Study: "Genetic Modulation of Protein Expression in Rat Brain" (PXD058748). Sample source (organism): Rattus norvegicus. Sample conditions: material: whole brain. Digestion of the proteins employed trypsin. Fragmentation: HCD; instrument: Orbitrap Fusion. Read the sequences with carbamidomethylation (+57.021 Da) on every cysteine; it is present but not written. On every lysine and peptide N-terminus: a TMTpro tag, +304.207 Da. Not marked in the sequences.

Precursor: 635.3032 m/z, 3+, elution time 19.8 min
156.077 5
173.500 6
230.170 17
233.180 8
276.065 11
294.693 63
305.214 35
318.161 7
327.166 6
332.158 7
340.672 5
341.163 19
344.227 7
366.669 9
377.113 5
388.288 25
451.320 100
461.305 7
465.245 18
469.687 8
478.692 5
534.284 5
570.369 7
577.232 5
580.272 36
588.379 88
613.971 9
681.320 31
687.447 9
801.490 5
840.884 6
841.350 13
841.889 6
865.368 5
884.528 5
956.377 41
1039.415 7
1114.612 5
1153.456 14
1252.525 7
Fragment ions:
ion	m/z
int. CD	276.065
y2²⁺	294.693
whole tag	305.214
y3²⁺	344.227
int. DTC	377.113
y1	451.320
b1	465.245
y2-H2O	570.369
b2	580.272
y2	588.379
parent-CH4SO³⁺	613.971
b3	681.320
y3	687.447
y4	801.490
b4	841.350
y5-CH4SO	884.528
b5	956.377
b6-CH4SO	1039.415
b7-CH4SO	1153.456
b8-CH4SO	1252.525
Best hit: CDTCDM[Oxidation]NVHK - 0.99
PTMs: oxidation on M6
Theoretical neutral mass: 1902.8883 Da
Precursor error: -0.3 ppm
Explained intensity: 75%
Cleavages seen: 9 of 9
Protein's organism: Rattus norvegicus